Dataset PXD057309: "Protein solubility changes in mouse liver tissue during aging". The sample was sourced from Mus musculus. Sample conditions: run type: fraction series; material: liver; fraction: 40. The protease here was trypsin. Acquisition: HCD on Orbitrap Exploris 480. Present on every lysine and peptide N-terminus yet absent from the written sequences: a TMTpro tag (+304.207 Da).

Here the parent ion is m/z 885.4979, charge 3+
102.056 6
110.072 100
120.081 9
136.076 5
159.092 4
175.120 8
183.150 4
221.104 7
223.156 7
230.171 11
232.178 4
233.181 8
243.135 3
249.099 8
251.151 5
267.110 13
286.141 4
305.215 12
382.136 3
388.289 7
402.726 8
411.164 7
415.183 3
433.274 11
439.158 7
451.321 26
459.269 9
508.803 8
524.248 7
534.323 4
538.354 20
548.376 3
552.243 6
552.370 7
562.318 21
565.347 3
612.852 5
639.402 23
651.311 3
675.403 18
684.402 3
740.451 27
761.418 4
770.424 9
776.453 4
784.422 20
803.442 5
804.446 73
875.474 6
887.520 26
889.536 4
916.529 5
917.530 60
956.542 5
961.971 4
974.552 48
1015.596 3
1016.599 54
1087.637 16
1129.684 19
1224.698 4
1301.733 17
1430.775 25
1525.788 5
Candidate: QELEIVIGDEHISFTTSK [very strong]
PTMs: only the fixed ones; Formula: C106[13C]14H194N24[15N]4O38; Explained intensity: 83%; Backbone bonds with an ion: 16 of 17; Precursor neutral mass: 2653.472 Da
Ion assignments: 110.072 [imm(H)], 804.446 [b4], 917.530 [b5], 1016.599 [b6], 974.552 [y6], 740.451 [y4], 887.520 [y5], 451.321 [y1], 1430.775 [b10], 639.402 [y3], 562.318 [b2], 538.354 [y2], 784.422 [b11 2+], 1129.684 [b7], 675.403 [b3], 1301.733 [b9], 1087.637 [y7], 267.110 [internal EH], 305.215 [cleaved tag], 433.274 [b1], 120.081 [imm(F)], 249.099 [internal EH-H2O], 223.156 [internal HI-CO], 439.158 [internal GDEH], 875.474 [b13-H2O 2+], 102.056 [imm(E)], 251.151 [internal HI], 612.852 [y8 2+], 1525.788 [y11], 956.542 [y6-H2O], 776.453 [a4], 889.536 [a5], 534.323 [a2], 286.141 [internal IGD], 1224.698 [y8], 243.135 [internal EL], 415.183 [internal IGDE], 382.136 [internal DEH]